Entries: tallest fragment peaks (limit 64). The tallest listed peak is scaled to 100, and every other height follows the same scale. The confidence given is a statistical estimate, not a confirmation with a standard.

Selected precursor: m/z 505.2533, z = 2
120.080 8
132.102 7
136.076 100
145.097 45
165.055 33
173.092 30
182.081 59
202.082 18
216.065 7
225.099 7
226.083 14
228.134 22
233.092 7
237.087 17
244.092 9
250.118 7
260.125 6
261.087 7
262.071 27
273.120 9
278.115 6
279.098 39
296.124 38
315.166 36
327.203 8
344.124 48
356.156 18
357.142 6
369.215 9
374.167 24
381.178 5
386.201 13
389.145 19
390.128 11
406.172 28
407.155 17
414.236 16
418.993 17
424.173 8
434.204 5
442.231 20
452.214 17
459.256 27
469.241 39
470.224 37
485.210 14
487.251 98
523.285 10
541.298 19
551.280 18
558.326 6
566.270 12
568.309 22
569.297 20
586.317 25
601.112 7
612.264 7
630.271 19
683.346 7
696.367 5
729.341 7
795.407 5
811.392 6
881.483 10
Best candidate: TASNLVQNY, probability 99%
Modified residues: none | Formula: C43H68N12O16 | Error: +4.4 ppm | Bonds covered: 7 of 8 | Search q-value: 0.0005 | Source protein: DNA replication complex GINS protein PSF3 (GINS3, Q9BRX5) | Position in protein: 198-206 | Observed mass: 1008.492 Da | Residues whose order the peaks leave open: T1-A2
Identified fragments: 136.08 is imm Y; 145.10 is a(2); 173.09 is b(2); 182.08 is y(1); 202.08 is int(SN); 228.13 is int(NL); 260.13 is b(3); 273.12 is int(ASN); 278.12 is y(2)-18; 279.10 is y(2)-17; 296.12 is y(2); 315.17 is int(SNL); 327.20 is int(NLV); 356.16 is b(4)-18; 357.14 is b(4)-17; 374.17 is b(4); 386.20 is int(ASNL); 406.17 is y(3)-18; 407.16 is y(3)-17; 414.24 is int(SNLV); 459.26 is a(5); 469.24 is b(5)-18; 470.22 is b(5)-17; 487.25 is b(5); 558.33 is a(6); 568.31 is b(6)-18; 569.30 is b(6)-17; 586.32 is b(6); 696.37 is b(7)-18; 811.39 is b(8)-17

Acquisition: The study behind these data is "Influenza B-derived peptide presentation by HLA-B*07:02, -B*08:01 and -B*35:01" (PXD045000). Sample species: Homo sapiens. Conditions of this sample: strain: C1R.B*35:01; material: B-lymphoblastoid cells; genotype: transfected with HLA-B*35:01; treatment: uninfected; extract: HLA class I peptides immunopurified with W6/32 antibody; fraction: pool 2. Sample preparation did not include digestion with a protease. The mass spectrometer used for acquisition was Q Exactive.